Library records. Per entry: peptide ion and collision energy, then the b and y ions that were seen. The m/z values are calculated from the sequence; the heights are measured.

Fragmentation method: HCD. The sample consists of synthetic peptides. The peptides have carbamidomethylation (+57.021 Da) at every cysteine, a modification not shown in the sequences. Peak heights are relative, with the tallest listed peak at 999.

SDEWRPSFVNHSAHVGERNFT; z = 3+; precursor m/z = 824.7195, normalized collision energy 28
120.066	30	y1
203.066	85	b2
332.109	122	b3
480.238	306	y8++
515.757	61	y9++
537.278	136	y4
559.273	265	y10++
627.802	255	y11++
666.321	127	y5
674.289	168	b5
678.310	333	b11++
684.824	94	y12++
721.826	342	b12++
723.342	999	y6
734.358	172	y13++
757.345	553	b13++
807.892	63	y14++
822.410	622	y7
825.874	803	b14++
875.408	227	b15++
899.935	263	y16++
959.469	600	y8
968.440	78	b17++
1005.442	70	b8
1030.506	488	y9
1046.491	58	b18++
1104.511	218	b9
1117.538	574	y10
1218.554	438	b10
1355.613	86	b11
1513.682	57	b13

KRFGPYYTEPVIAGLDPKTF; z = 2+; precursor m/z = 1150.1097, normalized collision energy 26
267.134	18	y2
285.203	16	b2
395.229	33	y3
432.272	6	b3
489.293	6	b4
492.282	999	y4
607.309	44	y5
720.393	7	y6
726.388	8	b12++
749.409	10	b6
761.906	6	b13++
777.414	42	y7
848.451	43	y8
904.473	44	b16++
905.967	4	y16++
912.473	10	b7
952.999	7	b17++
961.535	14	y9
1013.520	7	b8
1017.046	14	b18++
1067.570	14	b19++
1142.563	106	b9
1157.656	31	y11
1338.684	6	b11

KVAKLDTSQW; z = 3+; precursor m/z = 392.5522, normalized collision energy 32
205.097	999	y1
228.171	178	b2
299.208	428	b3
328.211	74	b6++
378.734	57	b7++
422.250	230	b8++
427.303	252	b4
540.387	144	b5
655.414	229	b6
756.461	131	b7
843.493	195	b8